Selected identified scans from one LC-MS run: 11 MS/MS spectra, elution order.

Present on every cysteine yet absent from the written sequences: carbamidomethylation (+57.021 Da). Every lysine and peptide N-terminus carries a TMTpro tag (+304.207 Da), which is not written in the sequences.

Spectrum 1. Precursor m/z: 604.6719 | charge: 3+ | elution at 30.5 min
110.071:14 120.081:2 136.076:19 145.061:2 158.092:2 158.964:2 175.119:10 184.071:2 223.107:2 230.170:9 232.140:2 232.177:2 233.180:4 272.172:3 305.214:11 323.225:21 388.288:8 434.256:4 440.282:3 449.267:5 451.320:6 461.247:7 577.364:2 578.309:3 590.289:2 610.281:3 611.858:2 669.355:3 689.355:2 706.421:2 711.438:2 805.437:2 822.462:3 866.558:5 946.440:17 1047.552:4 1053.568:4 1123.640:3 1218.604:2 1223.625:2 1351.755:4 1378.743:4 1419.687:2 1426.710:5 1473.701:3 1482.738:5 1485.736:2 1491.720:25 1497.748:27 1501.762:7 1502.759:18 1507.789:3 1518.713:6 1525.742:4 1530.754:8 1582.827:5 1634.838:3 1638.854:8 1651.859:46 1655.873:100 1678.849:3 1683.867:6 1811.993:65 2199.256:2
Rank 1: EKPCVEAGSAR (0.90)
Monoisotopic mass: 1810.9857 Da
Backbone bonds with an ion: 6 of 10
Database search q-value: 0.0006
Matched peaks: 158.092 is y1-17; 175.119 is y1; 305.214 is cleaved tag; 434.256 is b1; 461.247 is y5; 590.289 is y6; 611.858 is b5^2; 689.355 is y7; 866.558 is b2; 946.440 is y9; 1123.640 is b4; 1351.755 is b6; 1378.743 is y10; 1811.993 is parent

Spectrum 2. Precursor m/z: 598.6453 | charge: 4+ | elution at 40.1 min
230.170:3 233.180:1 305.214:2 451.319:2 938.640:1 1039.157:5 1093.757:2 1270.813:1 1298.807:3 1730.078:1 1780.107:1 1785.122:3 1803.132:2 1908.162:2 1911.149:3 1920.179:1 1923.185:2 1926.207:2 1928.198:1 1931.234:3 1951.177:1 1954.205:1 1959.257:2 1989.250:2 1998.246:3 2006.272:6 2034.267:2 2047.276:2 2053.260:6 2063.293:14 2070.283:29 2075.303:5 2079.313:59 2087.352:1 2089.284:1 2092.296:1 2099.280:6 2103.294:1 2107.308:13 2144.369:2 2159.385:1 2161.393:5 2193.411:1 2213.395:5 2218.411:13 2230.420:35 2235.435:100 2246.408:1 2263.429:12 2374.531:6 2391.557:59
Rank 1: RLEYKPIKK (0.90)
Monoisotopic mass: 2390.5520 Da
Backbone bonds with an ion: 3 of 8
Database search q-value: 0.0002
Matched peaks: 305.214 is cleaved tag; 451.319 is y1; 1093.757 is y4; 1270.813 is a5; 1298.807 is b5; 1931.234 is y8; 2391.557 is parent

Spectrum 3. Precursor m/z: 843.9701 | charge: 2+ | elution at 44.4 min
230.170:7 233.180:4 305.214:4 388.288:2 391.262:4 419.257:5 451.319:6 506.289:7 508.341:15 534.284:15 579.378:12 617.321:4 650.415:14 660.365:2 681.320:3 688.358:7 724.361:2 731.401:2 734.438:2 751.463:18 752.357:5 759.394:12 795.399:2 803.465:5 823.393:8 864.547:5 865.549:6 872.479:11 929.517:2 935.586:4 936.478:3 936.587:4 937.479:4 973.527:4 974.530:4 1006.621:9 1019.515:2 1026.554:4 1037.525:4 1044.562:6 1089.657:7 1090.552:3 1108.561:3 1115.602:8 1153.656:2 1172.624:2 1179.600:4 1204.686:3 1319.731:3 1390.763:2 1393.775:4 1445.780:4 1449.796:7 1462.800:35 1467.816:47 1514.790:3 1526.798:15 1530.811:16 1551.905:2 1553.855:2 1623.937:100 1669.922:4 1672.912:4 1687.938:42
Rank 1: NDM[Oxidation]AALTAAGK (0.99)
Monoisotopic mass: 1685.9268 Da
Backbone bonds with an ion: 10 of 10
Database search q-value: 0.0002
Matched peaks: 305.214 is cleaved tag; 391.262 is a1; 419.257 is b1; 451.319 is y1; 506.289 is a2; 508.341 is y2; 534.284 is b2; 579.378 is y3; 617.321 is b3-64; 650.415 is y4; 681.320 is b3; 688.358 is b4-64; 724.361 is a4; 734.438 is y5-17; 751.463 is y5; 752.357 is b4; 759.394 is b5-64; 795.399 is a5; 823.393 is b5; 864.547 is y6; 872.479 is b6-64; 935.586 is y7; 936.478 is b6; 973.527 is b7-64; 974.530 is b7-64 isotope; 1006.621 is y8; 1019.515 is b7-18; 1037.525 is b7; 1044.562 is b8-64; 1089.657 is y9-64; 1090.552 is b8-18; 1108.561 is b8; 1115.602 is b9-64; 1153.656 is y9; 1172.624 is b10-64; 1179.600 is b9; 1204.686 is y10-64

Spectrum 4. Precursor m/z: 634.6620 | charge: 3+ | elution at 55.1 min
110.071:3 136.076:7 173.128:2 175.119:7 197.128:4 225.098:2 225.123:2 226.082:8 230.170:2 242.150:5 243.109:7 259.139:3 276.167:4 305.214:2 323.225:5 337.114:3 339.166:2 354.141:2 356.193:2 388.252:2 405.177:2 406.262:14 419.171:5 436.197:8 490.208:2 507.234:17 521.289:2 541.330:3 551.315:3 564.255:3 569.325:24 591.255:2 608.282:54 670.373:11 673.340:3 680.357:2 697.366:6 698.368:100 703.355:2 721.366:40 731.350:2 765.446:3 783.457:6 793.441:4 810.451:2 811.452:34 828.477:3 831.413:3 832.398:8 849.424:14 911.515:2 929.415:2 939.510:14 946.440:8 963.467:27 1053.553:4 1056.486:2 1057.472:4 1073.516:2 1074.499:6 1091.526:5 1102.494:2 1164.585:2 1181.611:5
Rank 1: TYELQNQLTACTR (0.99)
Monoisotopic mass: 1900.9638 Da
Backbone bonds with an ion: 12 of 12
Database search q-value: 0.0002
Matched peaks: 136.076 is immonium Y; 175.119 is y1; 242.150 is int(LQ); 243.109 is int(QN); 259.139 is y2-17; 276.167 is y2; 305.214 is cleaved tag; 356.193 is int(LQN); 406.262 is b1; 419.171 is y3-17; 436.197 is y3; 490.208 is y4-17; 507.234 is y4; 541.330 is a2; 551.315 is b2-18; 569.325 is b2; 591.255 is y5-17; 608.282 is y5; 670.373 is a3; 680.357 is b3-18; 698.368 is b3; 703.355 is y6-18; 721.366 is y6; 783.457 is a4; 793.441 is b4-18; 811.452 is b4; 831.413 is y7-18; 832.398 is y7-17; 849.424 is y7; 911.515 is a5; 939.510 is b5; 946.440 is y8-17; 963.467 is y8; 1053.553 is b6; 1073.516 is y9-18; 1074.499 is y9-17; 1091.526 is y9; 1164.585 is b7-17; 1181.611 is b7

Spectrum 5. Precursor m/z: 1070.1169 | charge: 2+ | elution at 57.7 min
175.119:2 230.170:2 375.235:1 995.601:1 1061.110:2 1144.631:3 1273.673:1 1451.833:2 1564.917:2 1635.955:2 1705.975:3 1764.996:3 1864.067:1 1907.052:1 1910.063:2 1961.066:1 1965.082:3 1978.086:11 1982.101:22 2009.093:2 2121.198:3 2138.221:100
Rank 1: EKESLQQLAEVTR (0.90)
Monoisotopic mass: 2138.2192 Da
Backbone bonds with an ion: 9 of 12
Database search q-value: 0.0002
Matched peaks: 175.119 is y1; 375.235 is y3; 995.601 is b3; 1061.110 is parent-18^2; 1144.631 is y10; 1273.673 is y11; 1451.833 is b7; 1564.917 is b8; 1635.955 is b9; 1705.975 is y12; 1764.996 is b10; 1864.067 is b11

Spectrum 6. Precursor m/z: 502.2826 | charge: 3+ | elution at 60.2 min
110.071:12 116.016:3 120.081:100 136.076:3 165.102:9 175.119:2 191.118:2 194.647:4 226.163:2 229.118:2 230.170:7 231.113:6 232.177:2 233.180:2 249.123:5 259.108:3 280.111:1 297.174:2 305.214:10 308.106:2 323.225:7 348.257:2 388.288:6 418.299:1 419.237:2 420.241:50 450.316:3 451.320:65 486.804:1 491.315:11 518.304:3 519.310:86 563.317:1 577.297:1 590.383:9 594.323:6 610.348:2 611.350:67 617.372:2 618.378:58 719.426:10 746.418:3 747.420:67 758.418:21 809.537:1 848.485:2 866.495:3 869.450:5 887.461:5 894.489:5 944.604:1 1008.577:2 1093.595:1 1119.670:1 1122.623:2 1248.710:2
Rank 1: DVVEFCK (0.99)
Monoisotopic mass: 1503.8252 Da
Backbone bonds with an ion: 6 of 6
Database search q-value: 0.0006
Matched peaks: 120.081 is immonium F; 226.163 is y1^2; 229.118 is int(VE); 280.111 is int(FC-28); 305.214 is cleaved tag; 308.106 is int(FC); 420.241 is b1; 451.320 is y1; 491.315 is a2; 519.310 is b2; 590.383 is a3; 594.323 is y2-17; 611.350 is y2; 618.378 is b3; 719.426 is a4; 747.420 is b4; 758.418 is y3; 866.495 is a5; 869.450 is y4-18; 887.461 is y4; 894.489 is b5

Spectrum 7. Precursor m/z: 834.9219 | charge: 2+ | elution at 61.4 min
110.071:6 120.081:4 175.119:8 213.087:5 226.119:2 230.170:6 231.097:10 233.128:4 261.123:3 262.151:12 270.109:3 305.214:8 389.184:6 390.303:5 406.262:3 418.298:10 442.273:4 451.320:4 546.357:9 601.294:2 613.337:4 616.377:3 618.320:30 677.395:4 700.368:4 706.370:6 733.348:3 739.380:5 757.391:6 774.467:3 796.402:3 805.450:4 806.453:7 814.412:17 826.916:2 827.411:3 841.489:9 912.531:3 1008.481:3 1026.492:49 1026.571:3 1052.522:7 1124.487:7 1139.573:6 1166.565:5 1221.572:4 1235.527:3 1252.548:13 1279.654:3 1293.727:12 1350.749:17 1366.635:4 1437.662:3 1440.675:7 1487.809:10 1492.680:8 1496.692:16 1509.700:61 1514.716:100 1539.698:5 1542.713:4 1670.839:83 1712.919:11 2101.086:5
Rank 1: LQMQMDNLESR (0.90)
Monoisotopic mass: 1667.8296 Da
Backbone bonds with an ion: 8 of 10
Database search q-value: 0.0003
Matched peaks: 175.119 is y1; 262.151 is y2; 305.214 is cleaved tag; 390.303 is a1; 418.298 is b1; 546.357 is b2; 601.294 is y5-17; 618.320 is y5; 677.395 is b3; 733.348 is y6; 805.450 is b4

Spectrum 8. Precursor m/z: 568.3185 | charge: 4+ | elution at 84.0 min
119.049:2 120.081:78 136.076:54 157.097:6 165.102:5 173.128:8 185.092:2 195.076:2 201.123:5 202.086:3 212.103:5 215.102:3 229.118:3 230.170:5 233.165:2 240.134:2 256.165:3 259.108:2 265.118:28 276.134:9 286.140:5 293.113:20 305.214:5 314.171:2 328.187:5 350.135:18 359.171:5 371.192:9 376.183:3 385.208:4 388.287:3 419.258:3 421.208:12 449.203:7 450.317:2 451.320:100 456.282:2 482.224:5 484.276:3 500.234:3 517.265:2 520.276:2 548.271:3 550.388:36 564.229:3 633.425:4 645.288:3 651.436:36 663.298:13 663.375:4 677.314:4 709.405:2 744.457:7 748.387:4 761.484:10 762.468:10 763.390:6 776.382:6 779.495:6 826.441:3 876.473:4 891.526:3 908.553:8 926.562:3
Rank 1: EGGSAGLIPSQFLEEK (0.90)
Monoisotopic mass: 2269.2451 Da
Backbone bonds with an ion: 4 of 15
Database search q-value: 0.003
Matched peaks: 120.081 is immonium F; 305.214 is cleaved tag; 451.320 is y1; 709.405 is y3; 763.390 is b6; 876.473 is b7

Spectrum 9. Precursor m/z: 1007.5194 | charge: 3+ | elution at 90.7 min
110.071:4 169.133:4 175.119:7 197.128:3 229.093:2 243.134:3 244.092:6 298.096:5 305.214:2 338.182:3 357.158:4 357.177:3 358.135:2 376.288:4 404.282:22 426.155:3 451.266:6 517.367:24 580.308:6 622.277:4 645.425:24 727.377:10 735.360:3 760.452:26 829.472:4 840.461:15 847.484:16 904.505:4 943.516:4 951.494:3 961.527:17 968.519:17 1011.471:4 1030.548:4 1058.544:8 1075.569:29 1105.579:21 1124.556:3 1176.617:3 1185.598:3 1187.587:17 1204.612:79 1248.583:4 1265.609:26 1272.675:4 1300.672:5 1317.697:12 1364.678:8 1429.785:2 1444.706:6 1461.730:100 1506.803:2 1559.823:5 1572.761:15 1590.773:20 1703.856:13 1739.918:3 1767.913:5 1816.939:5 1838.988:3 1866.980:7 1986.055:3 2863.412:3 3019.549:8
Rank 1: VIQDSNNELLEPVCHQLFELYR (0.99)
Monoisotopic mass: 3019.5398 Da
Backbone bonds with an ion: 21 of 21
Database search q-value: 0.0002
Matched peaks: 110.071 is immonium H; 169.133 is int(PV-28); 175.119 is y1; 197.128 is int(PV); 229.093 is int(NN); 243.134 is int(EL); 244.092 is int(QD); 298.096 is int(CH); 305.214 is cleaved tag; 338.182 is y2; 357.158 is int(PVC); 357.177 is int(IQD); 358.135 is int(NNE); 376.288 is a1; 404.282 is b1; 426.155 is int(CHQ); 451.266 is y3; 517.367 is b2; 580.308 is y4; 622.277 is int(PVCHQ); 645.425 is b3; 727.377 is y5; 735.360 is int(PVCHQL); 760.452 is b4; 829.472 is b5-18; 840.461 is y6; 847.484 is b5; 943.516 is b6-18; 951.494 is y7-17; 961.527 is b6; 968.519 is y7; 1058.544 is b7-17; 1075.569 is b7; 1105.579 is y8; 1176.617 is a8; 1187.587 is b8-17; 1204.612 is b8; 1248.583 is y9-17; 1265.609 is y9; 1300.672 is b9-17; 1317.697 is b9; 1364.678 is y10; 1444.706 is y11-17; 1461.730 is y11; 1559.823 is b11; 1572.761 is y12-18; 1590.773 is y12; 1703.856 is y13; 1816.939 is y14

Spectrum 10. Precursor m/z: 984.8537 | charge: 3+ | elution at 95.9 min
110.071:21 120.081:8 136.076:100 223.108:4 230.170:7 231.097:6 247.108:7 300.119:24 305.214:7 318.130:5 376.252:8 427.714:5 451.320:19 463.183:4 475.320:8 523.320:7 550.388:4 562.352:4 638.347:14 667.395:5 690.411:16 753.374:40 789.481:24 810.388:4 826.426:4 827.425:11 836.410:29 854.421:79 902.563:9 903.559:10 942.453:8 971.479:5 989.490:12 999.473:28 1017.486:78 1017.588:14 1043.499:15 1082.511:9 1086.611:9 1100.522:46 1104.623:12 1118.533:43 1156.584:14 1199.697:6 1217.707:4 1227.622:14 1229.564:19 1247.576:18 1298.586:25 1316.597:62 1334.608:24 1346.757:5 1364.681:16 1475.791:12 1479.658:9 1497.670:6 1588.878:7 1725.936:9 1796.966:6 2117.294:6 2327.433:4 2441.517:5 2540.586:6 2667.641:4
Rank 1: AVSQVLDSLEEIHALTDCSEK (0.99)
Monoisotopic mass: 2951.5407 Da
Backbone bonds with an ion: 19 of 20
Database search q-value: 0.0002
Matched peaks: 110.071 is immonium H; 305.214 is cleaved tag; 376.252 is b1; 451.320 is y1; 475.320 is b2; 562.352 is b3; 667.395 is y3; 690.411 is b4; 789.481 is b5; 827.425 is y4; 902.563 is b6; 942.453 is y5; 1017.486 is y15-17^2; 1017.588 is b7; 1043.499 is y6; 1086.611 is b8-18; 1104.623 is b8; 1156.584 is y7; 1199.697 is b9-18; 1217.707 is b9; 1227.622 is y8; 1346.757 is b10; 1364.681 is y9; 1475.791 is b11; 1588.878 is b12; 1725.936 is b13; 1796.966 is b14

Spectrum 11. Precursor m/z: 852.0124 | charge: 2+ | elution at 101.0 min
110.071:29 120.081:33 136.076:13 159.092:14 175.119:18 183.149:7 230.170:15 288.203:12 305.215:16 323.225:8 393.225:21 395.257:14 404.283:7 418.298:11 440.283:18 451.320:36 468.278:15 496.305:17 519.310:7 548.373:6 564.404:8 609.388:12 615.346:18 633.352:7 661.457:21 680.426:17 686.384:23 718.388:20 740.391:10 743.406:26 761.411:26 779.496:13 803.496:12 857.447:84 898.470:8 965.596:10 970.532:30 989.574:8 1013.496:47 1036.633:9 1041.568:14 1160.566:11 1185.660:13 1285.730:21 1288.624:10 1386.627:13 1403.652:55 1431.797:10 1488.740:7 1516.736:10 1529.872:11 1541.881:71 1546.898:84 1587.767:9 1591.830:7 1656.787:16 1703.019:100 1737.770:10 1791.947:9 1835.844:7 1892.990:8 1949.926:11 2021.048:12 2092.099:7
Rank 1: LTNGIWILAELR (0.90)
Monoisotopic mass: 1702.0102 Da
Backbone bonds with an ion: 5 of 11
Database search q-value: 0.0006
Matched peaks: 159.092 is immonium W; 175.119 is y1; 288.203 is y2; 305.215 is cleaved tag; 418.298 is b1; 803.496 is b5; 989.574 is b6; 1285.730 is y11; 1703.019 is parent

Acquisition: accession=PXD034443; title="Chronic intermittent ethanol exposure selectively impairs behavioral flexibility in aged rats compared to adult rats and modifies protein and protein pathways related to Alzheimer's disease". Species of origin: Rattus norvegicus. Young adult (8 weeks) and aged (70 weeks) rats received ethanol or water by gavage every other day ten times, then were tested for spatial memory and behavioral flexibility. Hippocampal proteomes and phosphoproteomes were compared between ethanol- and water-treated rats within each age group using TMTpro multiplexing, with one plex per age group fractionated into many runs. Recorded for this sample: material: hippocampus; time: young adult (8 weeks old at start); tmt mix: ethanol gavage and water gavage rats; fraction: 24. Peptides were generated by digestion with trypsin. The instrument in this experiment was Q Exactive HF.